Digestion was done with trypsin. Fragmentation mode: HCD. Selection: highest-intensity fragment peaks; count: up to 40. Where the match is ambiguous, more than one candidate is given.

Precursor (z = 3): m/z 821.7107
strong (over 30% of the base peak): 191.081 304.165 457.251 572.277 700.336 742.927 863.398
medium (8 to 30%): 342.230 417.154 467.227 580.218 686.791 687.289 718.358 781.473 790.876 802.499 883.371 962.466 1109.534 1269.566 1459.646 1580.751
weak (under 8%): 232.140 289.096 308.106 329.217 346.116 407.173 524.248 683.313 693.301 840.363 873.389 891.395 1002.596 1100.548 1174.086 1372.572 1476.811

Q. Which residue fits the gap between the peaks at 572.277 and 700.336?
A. Taking the difference yields 128.059, in agreement with glutamine (Q), residue mass 128.059.

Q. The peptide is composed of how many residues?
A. 20 amino acid residues.

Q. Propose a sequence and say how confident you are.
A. [+43.0058]-FLYGC[+57.0215]QAPTIC[+57.0215]FVYQDPQGR (confidence 0.99)

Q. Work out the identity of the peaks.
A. 232.14 -> y2 | 457.25 -> y4 | 572.28 -> y5 | 700.34 -> y6 | 863.40 -> y7 | 962.47 -> y8 | 1109.53 -> y9 | 1269.57 -> y10 | 1580.75 -> y13 | 790.88 -> y13^2+ | 191.08 -> b1 | 304.17 -> b2 | 467.23 -> b3 | 524.25 -> b4 | 883.37 -> b7 | 683.31 -> y6-NH3 | 289.10 -> internal C[+57.0215]Q | 308.11 -> internal C[+57.0215]F | 346.12 -> internal GC[+57.0215]Q | 407.17 -> internal C[+57.0215]FV | 417.15 -> internal GC[+57.0215]QA | 718.36 -> internal PTIC[+57.0215]FV

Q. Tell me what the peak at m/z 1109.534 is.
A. m/z 1109.534 corresponds to y9, i.e. the last 9 residues (FVYQDPQGR), charge 1+.

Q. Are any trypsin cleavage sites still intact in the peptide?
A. Missed cleavages: none.